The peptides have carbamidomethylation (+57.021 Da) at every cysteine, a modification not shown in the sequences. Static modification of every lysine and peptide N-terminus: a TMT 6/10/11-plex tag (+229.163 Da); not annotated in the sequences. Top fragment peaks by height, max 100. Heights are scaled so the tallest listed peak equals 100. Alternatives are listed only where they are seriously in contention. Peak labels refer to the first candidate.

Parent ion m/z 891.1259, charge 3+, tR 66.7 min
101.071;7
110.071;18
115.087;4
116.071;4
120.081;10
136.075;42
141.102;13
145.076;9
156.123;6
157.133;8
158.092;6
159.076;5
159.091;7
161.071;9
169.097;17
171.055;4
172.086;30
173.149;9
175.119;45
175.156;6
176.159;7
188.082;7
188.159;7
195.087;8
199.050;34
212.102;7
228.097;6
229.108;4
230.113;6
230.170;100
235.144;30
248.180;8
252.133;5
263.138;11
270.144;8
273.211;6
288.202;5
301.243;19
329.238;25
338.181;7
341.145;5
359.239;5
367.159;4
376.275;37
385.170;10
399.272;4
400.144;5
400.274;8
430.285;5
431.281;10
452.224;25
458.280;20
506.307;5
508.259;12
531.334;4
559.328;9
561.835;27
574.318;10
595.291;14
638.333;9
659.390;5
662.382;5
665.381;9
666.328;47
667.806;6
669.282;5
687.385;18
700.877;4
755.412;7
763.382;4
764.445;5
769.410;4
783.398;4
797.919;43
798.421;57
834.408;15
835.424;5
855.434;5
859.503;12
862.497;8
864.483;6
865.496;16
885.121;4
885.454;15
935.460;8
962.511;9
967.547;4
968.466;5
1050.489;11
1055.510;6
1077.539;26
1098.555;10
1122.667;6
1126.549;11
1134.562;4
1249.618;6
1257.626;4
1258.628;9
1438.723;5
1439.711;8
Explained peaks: y1 175.119, y2 288.202, y3 359.239, y4 506.307, y7 1122.667, y7^2 561.835, y9^2 700.877, y10^2 769.410, y11^2 797.919, y12^2 855.434, b1 329.238, b2 458.280, b3 559.328, b4 687.385, b6 962.511, b7 1077.539, b8 1134.562, y1-NH3 158.092, a1 301.243, a2 430.285, a3 531.334, a4 659.390, prec-H2O^3 885.121, prec-NH3^3 885.454, imm(Q) 101.071, imm(H) 110.071, imm(F) 120.081, imm(Y) 136.075, whole tag 230.170, y11^2 iso1 798.421
Candidate peptides: {"VETQFQN(+0.98)GHYDKCVFALR": "99%"}
Modified residues: deamidation on N7 | Theoretical neutral mass: 2670.3630 Da | Mass error: -2.7 ppm | Share of listed intensity explained: 45% | Source protein: Acetyl-CoA carboxylase 1 (Acaca, Q5SWU9) | Protein positions: 996-1013 | Species: Mus musculus | Precursor neutral mass: 2670.356 Da

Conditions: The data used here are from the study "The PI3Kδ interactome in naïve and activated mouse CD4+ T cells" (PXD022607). Organism of origin: Mus musculus. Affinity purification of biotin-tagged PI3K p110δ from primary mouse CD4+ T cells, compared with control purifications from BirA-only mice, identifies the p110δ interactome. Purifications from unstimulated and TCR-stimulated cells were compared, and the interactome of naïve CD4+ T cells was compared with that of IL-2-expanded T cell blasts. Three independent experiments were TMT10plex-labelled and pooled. Recorded for this sample: material: CD4+ T cell blasts; extract: streptavidin affinity purification; mixed: p110δ-AviTag vs control pull-down, unstimulated vs TCR-stimulated. Cleaved with trypsin. Precursors were fragmented using HCD; instrument: Q Exactive Plus.